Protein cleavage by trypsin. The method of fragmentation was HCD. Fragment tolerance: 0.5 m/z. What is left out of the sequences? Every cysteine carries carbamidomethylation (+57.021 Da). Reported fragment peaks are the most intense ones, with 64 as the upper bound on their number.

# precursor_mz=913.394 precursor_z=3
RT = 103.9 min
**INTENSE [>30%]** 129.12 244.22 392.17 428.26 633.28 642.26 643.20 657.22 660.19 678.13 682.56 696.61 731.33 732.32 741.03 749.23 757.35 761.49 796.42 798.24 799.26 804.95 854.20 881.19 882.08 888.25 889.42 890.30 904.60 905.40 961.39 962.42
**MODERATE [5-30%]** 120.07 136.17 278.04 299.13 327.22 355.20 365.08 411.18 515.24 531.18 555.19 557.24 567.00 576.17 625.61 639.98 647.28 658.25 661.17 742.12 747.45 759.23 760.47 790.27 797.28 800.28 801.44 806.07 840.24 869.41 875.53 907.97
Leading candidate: KDS(ph)GQYEKDFLEADAYGVSYNMK
Match confidence: 0.95
Modifications: phosphorylation on S3
Chemical formula: C117H173N28O44PS
Calculated monoisotopic mass: 2737.1619 Da
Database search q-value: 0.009
Residues the ladder does not order: K1-D2, G4-Y6, K8-F10, L11-A13, G17-V18, N21-K23
Annotation:
120.07: imm F
136.17: imm Y
244.22: b2
278.04: y2 or y4++
392.17: y3
411.18: b3
555.19: y4
639.98: b10++
642.26: y5
647.28: b11-H3PO4++
731.33: y13++
747.45: b13-H3PO4++
759.23: b6
790.27: b7-H3PO4
796.42: b13++
798.24: y7
840.24: b15-H3PO4++
854.20: b14++
881.19: parent-H3PO4+++
888.25: b7
889.42: b15++
961.39: y8
962.42: y8 13C